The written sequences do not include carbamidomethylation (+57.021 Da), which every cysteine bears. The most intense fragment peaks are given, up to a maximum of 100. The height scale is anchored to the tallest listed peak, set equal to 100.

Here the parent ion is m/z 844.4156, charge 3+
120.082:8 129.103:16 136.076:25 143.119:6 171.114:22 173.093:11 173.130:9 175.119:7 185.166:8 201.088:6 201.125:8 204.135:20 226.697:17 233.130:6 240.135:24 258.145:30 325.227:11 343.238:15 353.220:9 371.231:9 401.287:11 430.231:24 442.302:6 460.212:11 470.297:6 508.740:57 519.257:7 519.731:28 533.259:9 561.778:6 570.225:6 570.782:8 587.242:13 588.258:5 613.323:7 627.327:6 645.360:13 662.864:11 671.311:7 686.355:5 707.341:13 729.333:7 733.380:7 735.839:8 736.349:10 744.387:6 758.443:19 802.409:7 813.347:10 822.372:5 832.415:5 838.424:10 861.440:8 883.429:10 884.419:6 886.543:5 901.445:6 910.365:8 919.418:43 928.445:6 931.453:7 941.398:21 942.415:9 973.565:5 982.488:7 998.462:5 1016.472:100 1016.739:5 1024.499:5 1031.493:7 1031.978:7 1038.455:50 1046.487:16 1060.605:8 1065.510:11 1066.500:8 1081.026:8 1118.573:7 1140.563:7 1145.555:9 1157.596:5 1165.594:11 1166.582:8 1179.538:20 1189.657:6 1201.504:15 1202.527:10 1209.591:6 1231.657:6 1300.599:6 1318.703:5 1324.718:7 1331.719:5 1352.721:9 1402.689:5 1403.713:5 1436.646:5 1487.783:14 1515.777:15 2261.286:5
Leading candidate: LGSLVDEFKELVYPPDYNPEGK, carrying a sodium ion in place of a proton (+21.982 Da) at an undetermined site - highly likely
Source protein: X-ray repair cross-complementing protein 6 (XRCC6, P12956) | Residues: 518-539
Marked peaks:
120.082 → imm. F
129.103 → y1-H2O
136.076 → imm. Y
143.119 → a2
171.114 → b2
173.130 → int(SL-CO)
201.125 → int(SL)
204.135 → y2
240.135 → b3-H2O
258.145 → b3
343.238 → a4
353.220 → b4-H2O
371.231 → b4
430.231 → y4
442.302 → a5
460.212 → y8 2+
470.297 → b5
508.740 → y9 2+
561.778 → b10-H2O 2+
570.782 → b10 2+
627.327 → b11 2+
707.341 → y6
736.349 → b7
822.372 → y7
838.424 → precursor-H2O 3+
883.429 → b8
919.418 → y8
998.462 → y9-H2O
1016.472 → y9
1031.493 → y17 2+
1081.026 → y18 2+
1140.563 → b10
1179.538 → y10
1209.591 → y21 2+
1324.718 → a12
1352.721 → b12
1487.783 → a13
1515.777 → b13

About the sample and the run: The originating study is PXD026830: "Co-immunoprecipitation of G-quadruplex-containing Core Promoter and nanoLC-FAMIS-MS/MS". Biological source: Homo sapiens. Recorded for this sample: strain: HEK293T; material: nuclear extract; extract: pull-down with biotinylated G4-containing core promoter DNA; treatment: vehicle (DMSO). The digest was prepared with trypsin. MS instrument: Orbitrap Exploris 480 | fragmentation: HCD.